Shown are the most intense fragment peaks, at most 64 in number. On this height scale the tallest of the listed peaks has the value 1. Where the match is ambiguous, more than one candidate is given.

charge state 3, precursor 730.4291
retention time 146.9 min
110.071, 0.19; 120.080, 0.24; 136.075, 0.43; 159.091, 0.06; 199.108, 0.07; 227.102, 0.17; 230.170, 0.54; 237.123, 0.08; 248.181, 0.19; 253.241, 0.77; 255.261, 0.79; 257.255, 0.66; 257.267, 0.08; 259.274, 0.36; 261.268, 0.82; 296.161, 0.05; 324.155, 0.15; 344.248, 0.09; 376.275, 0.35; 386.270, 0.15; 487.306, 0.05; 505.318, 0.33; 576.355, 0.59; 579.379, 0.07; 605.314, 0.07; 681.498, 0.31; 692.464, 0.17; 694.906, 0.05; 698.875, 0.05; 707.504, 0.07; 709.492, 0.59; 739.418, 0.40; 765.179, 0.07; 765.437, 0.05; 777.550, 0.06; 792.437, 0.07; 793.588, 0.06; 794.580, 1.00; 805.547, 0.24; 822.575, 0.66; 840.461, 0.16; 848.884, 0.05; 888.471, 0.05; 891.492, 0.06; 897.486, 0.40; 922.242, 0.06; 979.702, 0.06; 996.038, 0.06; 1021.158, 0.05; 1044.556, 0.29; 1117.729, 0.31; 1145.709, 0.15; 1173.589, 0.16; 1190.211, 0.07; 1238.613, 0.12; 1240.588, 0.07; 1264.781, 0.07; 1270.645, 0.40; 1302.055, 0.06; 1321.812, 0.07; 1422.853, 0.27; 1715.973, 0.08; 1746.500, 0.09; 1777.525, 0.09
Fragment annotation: y1 (376.275); y2 (505.318); y3 (576.355); y4 (739.418); y5 (840.461); y6 (897.486); y7 (1044.556); y8 (1173.589); y9 (1270.645); b1 (386.270); b4 (709.492); b5 (822.575); y2-H2O (487.306); b3-NH3 (579.379); b4-NH3 (692.464); b5-NH3 (805.547); a4 (681.498); a5 (794.580); internal PE-CO (199.108); internal PE (227.102); internal PPE (324.155); immonium F (120.080); immonium Y (136.075); whole tag (230.170)
Best candidate: [TMT6plex]-RPLLIPPEFGTYAEK[TMT6plex]
Match probability: 0.99
Mods: a TMT 6/10/11-plex tag on the N-terminus and a TMT 6/10/11-plex tag on K15 | Elemental formula: C98[13C]8H167N21[15N]2O26 | Monoisotopic mass: 2188.2662 Da | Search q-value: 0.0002 | Source protein: Adenylate kinase (MGAL_10B092028, A0A8B6H7L7) | Protein positions: 6-20 | Taxon: Mytilus galloprovincialis | Precursor neutral mass: 2188.265 Da | Order not shown by the fragments: P2-L4

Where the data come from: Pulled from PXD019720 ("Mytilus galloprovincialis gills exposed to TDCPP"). The biological source of the sample is Mytilus galloprovincialis. Sample conditions: run type: fraction series; material: gills; mixed conditions: control, solvent control (acetone) and TDCPP 10 µg/L at 7 and 28 days; extract: high pH reversed-phase peptide fraction; fraction: fraction 7. Proteins were proteolysed with trypsin. The peptides were measured on LTQ Orbitrap Elite.